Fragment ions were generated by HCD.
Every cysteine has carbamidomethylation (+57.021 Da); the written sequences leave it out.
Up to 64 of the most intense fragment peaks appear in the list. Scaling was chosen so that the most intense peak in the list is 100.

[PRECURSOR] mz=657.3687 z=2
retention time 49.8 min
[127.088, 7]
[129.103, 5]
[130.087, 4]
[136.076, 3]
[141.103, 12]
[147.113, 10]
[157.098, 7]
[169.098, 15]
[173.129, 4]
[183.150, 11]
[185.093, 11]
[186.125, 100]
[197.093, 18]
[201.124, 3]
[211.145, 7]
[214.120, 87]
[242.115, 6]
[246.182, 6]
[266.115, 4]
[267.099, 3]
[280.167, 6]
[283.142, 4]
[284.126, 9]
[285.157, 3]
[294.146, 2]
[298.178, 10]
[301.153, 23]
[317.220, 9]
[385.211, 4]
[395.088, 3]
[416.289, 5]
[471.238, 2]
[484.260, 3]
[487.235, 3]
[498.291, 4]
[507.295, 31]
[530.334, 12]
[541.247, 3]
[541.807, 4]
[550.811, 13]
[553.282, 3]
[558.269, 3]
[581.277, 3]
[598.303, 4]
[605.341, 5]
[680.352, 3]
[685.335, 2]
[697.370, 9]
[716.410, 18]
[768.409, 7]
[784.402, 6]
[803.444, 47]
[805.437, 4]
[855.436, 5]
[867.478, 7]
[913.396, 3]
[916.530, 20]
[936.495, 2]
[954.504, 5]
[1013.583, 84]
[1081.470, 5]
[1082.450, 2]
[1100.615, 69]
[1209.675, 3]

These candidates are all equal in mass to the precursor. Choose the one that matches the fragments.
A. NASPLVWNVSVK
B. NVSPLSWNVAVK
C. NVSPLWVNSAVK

Candidate B: NVSPLSWNVAVK.

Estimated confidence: near certain, 99%
Annotated peaks:
y1 +K: 147.113
y2 +V: 246.182
y3 +A: 317.220
y4 +V: 416.289
y5 +N: 530.334
y6 +W: 716.410
y7 +S: 803.444
y8 +L: 916.530
y9 +P: 1013.583
y9(2+): 507.295
y10 +S: 1100.615
y10(2+): 550.811
b2 +NV: 214.120
b3 +S: 301.153
b7: 784.402
y1-H2O: 129.103
y1-NH3: 130.087
y9-H2O(2+): 498.291
y10-H2O(2+): 541.807
b2-NH3: 197.093
b3-H2O: 283.142
b3-NH3: 284.126
a2: 186.125
int. SP-CO: 157.098
int. LS-CO: 173.129
int. PL-CO: 183.150
int. SP: 185.093
int. LS: 201.124
int. PL: 211.145
int. SPL-H2O: 280.167
int. NVA: 285.157
int. SPL: 298.178
int. SPLS: 385.211
int. WNVA: 471.238
int. PLSW: 484.260
int. SWNV: 487.235
int. PLSWN: 598.303
int. PLSWNV: 697.370